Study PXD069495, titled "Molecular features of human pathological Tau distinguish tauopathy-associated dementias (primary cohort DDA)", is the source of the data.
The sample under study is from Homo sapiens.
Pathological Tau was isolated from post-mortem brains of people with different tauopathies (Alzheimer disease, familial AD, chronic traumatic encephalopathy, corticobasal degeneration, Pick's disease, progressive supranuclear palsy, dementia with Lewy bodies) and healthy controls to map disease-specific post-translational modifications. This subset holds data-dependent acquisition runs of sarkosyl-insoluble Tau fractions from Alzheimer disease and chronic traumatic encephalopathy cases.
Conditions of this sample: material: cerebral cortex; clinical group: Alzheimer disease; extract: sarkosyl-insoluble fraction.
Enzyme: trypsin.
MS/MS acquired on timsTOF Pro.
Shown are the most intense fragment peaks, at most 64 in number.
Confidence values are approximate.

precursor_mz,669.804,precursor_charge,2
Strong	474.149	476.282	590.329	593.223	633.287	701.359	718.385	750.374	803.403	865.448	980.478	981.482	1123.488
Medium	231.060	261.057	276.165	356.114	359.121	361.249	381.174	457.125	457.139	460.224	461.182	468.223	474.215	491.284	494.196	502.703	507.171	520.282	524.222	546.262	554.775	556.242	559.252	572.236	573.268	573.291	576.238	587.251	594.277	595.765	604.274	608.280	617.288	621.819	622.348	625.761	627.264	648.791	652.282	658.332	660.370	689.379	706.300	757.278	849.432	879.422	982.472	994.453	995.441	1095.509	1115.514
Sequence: DDQDFQNSLTR
Est. probability: 99%
Modified residues: none | Monoisotopic mass: 1337.5848 Da | Explained intensity: 43% | Bonds covered: 7 of 10 | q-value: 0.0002 | Protein match: Phosphatidylinositol 5-phosphate 4-kinase type-2 alpha (PIP4K2A, P48426) | Protein positions: 108-118 | Species: Homo sapiens | Measured neutral mass: 1337.593 Da | Peptide ends: one end was not made by the enzyme
Ion assignments:
- 231.060: b2
- 276.165: y2
- 359.121: b3
- 457.125: b4-NH3
- 474.149: b4
- 476.282: y4
- 546.262: y9-NH3++
- 554.775: y9++
- 573.291: y5-NH3
- 590.329: y5
- 701.359: y6-NH3
- 718.385: y6
- 865.448: y7
- 980.478: y8